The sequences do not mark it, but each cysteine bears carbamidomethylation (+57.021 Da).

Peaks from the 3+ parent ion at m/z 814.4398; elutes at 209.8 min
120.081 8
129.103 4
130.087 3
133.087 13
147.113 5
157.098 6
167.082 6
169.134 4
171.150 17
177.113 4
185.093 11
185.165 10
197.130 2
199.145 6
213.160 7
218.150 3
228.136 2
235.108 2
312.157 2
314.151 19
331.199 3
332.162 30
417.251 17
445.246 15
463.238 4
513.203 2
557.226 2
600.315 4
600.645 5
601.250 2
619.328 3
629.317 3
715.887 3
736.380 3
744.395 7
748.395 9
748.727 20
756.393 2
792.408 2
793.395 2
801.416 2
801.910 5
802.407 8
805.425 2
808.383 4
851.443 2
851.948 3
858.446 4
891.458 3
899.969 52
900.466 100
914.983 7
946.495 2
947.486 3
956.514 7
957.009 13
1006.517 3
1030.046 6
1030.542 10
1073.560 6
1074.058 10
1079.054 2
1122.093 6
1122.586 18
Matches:
1. VVPSFLPVDQGGSLVGRNGVGGMAK [99%]
Monoisotopic mass: 2440.2897 Da
Precursor error: +3.2 ppm
Species: Homo sapiens
Fragment matches: 900.466 = y19(2+) 13C, 899.969 = y19(2+), 332.162 = y3-NH3, 748.727 = y23(3+) 13C, 1122.586 = b11-NH3, 171.150 = a2, 445.246 = internal-PSFL, 957.009 = y20(2+) 13C, 1074.058 = y22(2+) 13C, 1030.542 = y21(2+) 13C, 748.395 = y23(3+), 802.407 = y17(2+) 13C, 120.081 = F immonium, 956.514 = y20(2+), 744.395 = y16(2+), 199.145 = b2, 1122.093 = y23(2+), 1073.560 = y22(2+), 1030.046 = y21(2+), 801.910 = y17(2+), 147.113 = y1, 129.103 = y1-H2O, 463.238 = y5, 851.948 = y18(2+) 13C, 891.458 = y19-NH3(2+), 619.328 = y7, 130.087 = y1-NH3, 218.150 = y2, 946.495 = y10, 793.395 = y17-NH3(2+), 851.443 = y18(2+), 312.157 = internal-PVD

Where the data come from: The sample was sourced from Homo sapiens. The sample: material: colorectal tissue, microdissected cells (FFPE); clinical group: cancer. Protease for the digest: trypsin. For these spectra the fragmentation method was HCD.